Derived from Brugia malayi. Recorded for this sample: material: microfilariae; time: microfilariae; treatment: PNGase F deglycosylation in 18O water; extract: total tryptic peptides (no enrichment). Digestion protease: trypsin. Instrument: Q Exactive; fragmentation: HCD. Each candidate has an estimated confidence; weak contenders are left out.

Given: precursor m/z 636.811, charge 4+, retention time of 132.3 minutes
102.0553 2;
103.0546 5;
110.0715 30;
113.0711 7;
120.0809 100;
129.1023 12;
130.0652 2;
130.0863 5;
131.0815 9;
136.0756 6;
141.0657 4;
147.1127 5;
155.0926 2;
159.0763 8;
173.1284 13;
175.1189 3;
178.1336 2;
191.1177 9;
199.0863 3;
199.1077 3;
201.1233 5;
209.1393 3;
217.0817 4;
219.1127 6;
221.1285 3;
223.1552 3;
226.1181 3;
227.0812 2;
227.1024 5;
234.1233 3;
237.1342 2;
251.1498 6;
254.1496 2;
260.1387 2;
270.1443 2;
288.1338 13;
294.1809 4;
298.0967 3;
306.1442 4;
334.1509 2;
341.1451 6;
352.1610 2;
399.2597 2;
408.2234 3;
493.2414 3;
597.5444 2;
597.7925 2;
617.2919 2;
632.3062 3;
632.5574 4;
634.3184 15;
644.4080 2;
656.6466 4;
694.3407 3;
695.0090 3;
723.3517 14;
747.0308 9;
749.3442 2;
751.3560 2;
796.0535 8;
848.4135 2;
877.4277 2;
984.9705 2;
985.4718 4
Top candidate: unknown